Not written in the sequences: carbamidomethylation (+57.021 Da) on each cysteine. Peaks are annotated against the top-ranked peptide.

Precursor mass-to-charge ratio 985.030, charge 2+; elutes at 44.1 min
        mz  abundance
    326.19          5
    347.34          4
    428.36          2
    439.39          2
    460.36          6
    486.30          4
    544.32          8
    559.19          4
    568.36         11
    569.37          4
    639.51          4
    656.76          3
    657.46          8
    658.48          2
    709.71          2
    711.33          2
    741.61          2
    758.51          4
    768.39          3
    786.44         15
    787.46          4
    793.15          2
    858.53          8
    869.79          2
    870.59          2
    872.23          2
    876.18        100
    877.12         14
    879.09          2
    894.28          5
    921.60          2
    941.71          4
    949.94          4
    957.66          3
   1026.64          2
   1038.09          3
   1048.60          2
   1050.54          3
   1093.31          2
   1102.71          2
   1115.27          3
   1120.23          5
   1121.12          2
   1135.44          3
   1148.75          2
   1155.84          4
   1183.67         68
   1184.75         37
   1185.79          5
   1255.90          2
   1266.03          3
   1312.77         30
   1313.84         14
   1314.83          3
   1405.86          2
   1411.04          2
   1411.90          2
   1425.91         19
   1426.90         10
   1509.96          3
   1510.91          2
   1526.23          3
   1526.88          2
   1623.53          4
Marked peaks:
- 347.34: y3
- 460.36: y4
- 858.53: y7
- 1183.67: y10
- 1312.77: y11
- 1425.91: y12
- 876.18: y15 2+
- 544.32: b5
- 657.46: b6
- 786.44: b7
- 1509.96: b13
- 639.51: b6-H2O
- 768.39: b7-H2O
- 758.51: a7
- 658.48: b6 M+1
- 787.46: b7 M+1
- 1184.75: y10 M+1
- 1313.84: y11 M+1
- 1426.90: y12 M+1
- 1510.91: b13 M+1
Putative peptide: AFPEVIEPVEWLVIGDR - 99%
Calculated monoisotopic mass: 1968.0357 Da
Matched intensity: 70%
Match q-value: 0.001
Source protein: Branched-chain amino acid ABC transporter, permease protein LivH (livH, Q1CXU2)
Position in protein: 131-147

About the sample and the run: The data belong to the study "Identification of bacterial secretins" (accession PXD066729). Sample conditions: organism: Myxococcus xanthus; strain: DK1622; material: cell envelope. Proteins were subjected to digestion with trypsin. Precursors were fragmented using CID; instrument: LTQ Orbitrap Elite. The fragment scans are low resolution (about ±0.5 m/z).